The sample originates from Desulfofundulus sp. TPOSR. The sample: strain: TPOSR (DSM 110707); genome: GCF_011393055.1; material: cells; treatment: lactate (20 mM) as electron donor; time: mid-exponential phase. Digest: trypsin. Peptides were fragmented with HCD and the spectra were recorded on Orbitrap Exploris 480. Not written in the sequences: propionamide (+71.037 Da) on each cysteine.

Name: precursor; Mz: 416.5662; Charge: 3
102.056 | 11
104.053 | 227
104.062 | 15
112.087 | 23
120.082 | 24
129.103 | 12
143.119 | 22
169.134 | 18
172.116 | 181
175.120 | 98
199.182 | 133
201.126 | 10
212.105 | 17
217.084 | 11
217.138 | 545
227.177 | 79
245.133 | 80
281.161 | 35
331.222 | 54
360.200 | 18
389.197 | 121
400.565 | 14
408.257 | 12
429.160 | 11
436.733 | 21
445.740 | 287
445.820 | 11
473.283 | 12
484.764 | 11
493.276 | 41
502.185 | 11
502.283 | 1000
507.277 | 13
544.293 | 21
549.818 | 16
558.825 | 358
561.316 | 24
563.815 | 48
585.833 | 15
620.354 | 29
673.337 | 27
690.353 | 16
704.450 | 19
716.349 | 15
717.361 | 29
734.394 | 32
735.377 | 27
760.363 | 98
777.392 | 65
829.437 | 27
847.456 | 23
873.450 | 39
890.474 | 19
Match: MILLSETERR
Match confidence: 0.99
Modified residues: none | Theoretical neutral mass: 1246.6704 Da | Mass error: +5.1 ppm | Matched intensity: 83% | Bonds covered: 8 of 9 | Source protein: Uncharacterized 2Fe-2 and 4Fe-4S clusters-containing protein, contains DUF4445 domain (SAMN02745219_03404, A0A1M6MDG4) | Position in protein: 569-578 | Neutral mass: 1246.677 Da | Residues whose order the peaks leave open: T7-E8
Ions assigned: 175.12 -> y1+ +R; 331.22 -> y2+ +R; 561.32 -> y4+ +TE; 281.16 -> y4++; 690.35 -> y5+ +E; 777.39 -> y6+ +S; 389.20 -> y6++; 890.47 -> y7+ +L; 445.74 -> y7++; 502.28 -> y8++ +L; 558.83 -> y9++ +I; 245.13 -> b2+ +MI; 760.36 -> y6-NH3+; 873.45 -> y7-NH3+; 436.73 -> y7-H2O++; 493.28 -> y8-H2O++; 549.82 -> y9-H2O++; 217.14 -> a2+; 199.18 -> IL-CO internal; 201.13 -> LS internal; 217.08 -> SE internal; 227.18 -> IL internal; 102.06 -> imm E; 104.05 -> imm M; 112.09 -> imm R-NH3